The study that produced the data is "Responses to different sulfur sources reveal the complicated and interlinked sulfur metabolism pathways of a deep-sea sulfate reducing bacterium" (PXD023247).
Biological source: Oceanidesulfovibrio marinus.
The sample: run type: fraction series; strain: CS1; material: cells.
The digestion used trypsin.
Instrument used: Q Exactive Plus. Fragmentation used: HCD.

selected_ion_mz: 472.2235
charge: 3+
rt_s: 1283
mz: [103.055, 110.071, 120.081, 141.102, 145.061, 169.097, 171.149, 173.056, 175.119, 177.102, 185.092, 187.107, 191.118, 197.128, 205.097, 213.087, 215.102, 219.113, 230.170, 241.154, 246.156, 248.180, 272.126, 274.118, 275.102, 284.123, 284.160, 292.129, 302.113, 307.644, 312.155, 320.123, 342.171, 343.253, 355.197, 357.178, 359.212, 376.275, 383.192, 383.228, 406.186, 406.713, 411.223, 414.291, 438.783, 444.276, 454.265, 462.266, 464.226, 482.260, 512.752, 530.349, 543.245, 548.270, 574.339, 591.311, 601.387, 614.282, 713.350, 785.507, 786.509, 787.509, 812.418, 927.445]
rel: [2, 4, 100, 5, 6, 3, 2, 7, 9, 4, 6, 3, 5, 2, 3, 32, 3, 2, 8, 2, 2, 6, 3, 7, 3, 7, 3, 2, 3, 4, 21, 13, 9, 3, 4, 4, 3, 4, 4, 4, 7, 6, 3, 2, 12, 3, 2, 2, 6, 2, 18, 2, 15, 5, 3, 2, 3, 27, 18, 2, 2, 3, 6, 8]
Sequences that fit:
1. DGFAPDVVAHC[+57.0215]AR (secure)
Molecular formula: C60H91N19O19S
Calculated monoisotopic mass: 1413.6459 Da
Mass error: +1.9 ppm
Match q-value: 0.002
Protein: 2-amino-3,7-dideoxy-D-threo-hept-6-ulosonate synthase (DQK91_05050, A0A6P1ZKA1)
Order taken from the database: D1-G2
Identified fragments: [(175.119, "y1"), (246.156, "y2"), (406.186, "y3"), (543.245, "y4"), (272.126, "y4(2+)"), (614.282, "y5"), (307.644, "y5(2+)"), (713.350, "y6"), (357.178, "y6(2+)"), (812.418, "y7"), (406.713, "y7(2+)"), (927.445, "y8"), (464.226, "y8(2+)"), (512.752, "y9(2+)"), (548.270, "y10(2+)"), (173.056, "b2"), (320.123, "b3"), (302.113, "b3-18"), (145.061, "a2"), (292.129, "a3"), (141.102, "internal AP-28"), (169.097, "internal AP"), (177.102, "internal GF-28"), (185.092, "internal PD-28"), (187.107, "internal DV-28"), (191.118, "internal FA-28"), (205.097, "internal GF"), (213.087, "internal PD"), (215.102, "internal DV"), (219.113, "internal FA"), (284.123, "internal APD"), (312.155, "internal PDV"), (383.192, "internal APDV"), (411.223, "internal PDVV"), (482.260, "internal PDVVA"), (110.071, "H immonium"), (120.081, "F immonium")]